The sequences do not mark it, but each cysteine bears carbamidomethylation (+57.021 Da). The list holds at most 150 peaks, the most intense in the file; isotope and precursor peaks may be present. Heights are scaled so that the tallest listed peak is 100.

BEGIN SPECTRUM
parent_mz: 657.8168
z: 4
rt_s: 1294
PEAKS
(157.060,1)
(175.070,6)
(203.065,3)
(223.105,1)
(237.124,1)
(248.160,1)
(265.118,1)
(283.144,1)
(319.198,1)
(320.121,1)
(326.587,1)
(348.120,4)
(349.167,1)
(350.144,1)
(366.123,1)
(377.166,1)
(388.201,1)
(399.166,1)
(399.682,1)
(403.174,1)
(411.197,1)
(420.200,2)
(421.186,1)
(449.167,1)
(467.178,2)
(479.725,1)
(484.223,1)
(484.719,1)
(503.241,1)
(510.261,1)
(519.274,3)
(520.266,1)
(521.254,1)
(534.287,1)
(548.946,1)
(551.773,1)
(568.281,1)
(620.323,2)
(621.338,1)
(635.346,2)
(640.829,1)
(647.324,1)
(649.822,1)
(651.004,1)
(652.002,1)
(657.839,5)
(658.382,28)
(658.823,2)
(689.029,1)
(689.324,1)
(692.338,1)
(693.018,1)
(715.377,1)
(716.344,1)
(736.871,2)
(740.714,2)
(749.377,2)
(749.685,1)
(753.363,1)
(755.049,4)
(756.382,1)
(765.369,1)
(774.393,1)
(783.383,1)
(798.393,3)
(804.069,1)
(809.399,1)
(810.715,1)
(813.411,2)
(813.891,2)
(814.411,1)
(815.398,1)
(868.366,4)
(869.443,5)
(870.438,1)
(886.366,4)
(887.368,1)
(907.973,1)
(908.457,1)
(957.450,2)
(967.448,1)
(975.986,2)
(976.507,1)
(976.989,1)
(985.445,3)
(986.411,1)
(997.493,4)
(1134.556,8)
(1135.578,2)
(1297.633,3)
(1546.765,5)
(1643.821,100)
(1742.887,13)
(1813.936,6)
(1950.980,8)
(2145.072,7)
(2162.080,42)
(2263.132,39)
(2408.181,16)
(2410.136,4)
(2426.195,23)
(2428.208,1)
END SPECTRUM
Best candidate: DSYTPNHAVPGQQVHQAYTSQATK - very strong, 99%
Modifications: none; Mass error: +0.6 ppm; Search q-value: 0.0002; Precursor neutral mass: 2627.238 Da
Fragment matches: 175.070 a2, 203.065 b2, 237.124 YT-CO internal, 248.160 y2, 265.118 YT internal, 319.198 y3, 348.120 b3-H2O, 399.166 b7-H2O 2+, 411.197 PGQQ internal, 420.200 PNHA internal, 449.167 b4-H2O, 467.178 b4, 484.223 b9-H2O 2+, 484.719 b9-NH3 2+, 534.287 y5, 635.346 y6, 647.324 PGQQVH internal, 651.004 y18 3+, 689.324 b13-H2O 2+, 736.871 y13-NH3 2+, 755.049 y21 3+, 765.369 y14-NH3 2+, 798.393 y7, 809.399 y22 3+, 813.411 y15-H2O 2+, 813.891 y15-NH3 2+, 868.366 b8-H2O, 869.443 y8, 886.366 b8, 887.368 b8 isotope, 957.450 a9, 967.448 b9-H2O, 975.986 y18 2+, 985.445 b9, 997.493 y9, 1134.556 y10, 1546.765 y14, 1643.821 y15, 1742.887 y16, 1813.936 y17, 1950.980 y18, 2145.072 y20-NH3, 2162.080 y20, 2263.132 y21, 2408.181 y22-H2O, 2426.195 y22

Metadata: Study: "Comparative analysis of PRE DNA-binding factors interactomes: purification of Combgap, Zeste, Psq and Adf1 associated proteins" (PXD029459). Source organism: Drosophila melanogaster. Conditions of this sample: strain: S2 cells; material: nuclear extract; extract: immunoprecipitation eluate. The peptides result from digestion with trypsin. Instrument | Orbitrap Fusion Lumos.